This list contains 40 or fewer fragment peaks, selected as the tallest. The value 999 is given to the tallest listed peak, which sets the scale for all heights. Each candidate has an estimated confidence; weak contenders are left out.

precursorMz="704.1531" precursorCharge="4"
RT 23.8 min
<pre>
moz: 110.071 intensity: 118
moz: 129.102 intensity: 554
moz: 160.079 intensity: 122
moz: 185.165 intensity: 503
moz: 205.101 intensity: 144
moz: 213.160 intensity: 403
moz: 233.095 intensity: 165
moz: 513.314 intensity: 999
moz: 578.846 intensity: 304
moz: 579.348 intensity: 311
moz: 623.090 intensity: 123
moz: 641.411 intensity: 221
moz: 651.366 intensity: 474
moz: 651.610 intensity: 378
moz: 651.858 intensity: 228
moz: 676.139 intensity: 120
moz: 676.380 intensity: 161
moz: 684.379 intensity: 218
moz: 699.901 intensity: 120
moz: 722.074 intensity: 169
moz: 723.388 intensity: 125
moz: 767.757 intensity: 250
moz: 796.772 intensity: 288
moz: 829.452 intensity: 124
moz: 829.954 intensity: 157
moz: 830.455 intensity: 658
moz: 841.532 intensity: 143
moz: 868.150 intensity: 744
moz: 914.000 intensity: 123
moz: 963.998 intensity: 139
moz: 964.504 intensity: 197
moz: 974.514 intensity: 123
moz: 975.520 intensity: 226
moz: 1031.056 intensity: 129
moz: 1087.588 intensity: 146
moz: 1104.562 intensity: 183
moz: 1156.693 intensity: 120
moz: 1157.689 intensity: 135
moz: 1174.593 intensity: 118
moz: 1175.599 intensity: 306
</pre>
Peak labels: imm H (110.07), a2 (185.17), b2 (213.16), y5 (513.31), y11++ (578.85), y11++ isotope (579.35), y6 (641.41), y13-NH3++ (676.38), p-NH3++++ (699.90), b21+++ (767.76), b15++ (829.45), b15++ isotope (829.95), y8 (841.53), y11 (1156.69), y11 isotope (1157.69)
Top candidate: LVLTSHLGRPKNEPDPAFSLKPVAAR
Match probability: 60%
Alternatives: none
Precursor neutral mass: 2812.583 Da

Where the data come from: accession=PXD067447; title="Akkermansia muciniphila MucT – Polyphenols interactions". The sample derives from Akkermansia muciniphila ATCC BAA-835. Proteins were digested with trypsin. Instrument: Orbitrap Exploris 480 (fragmentation by HCD).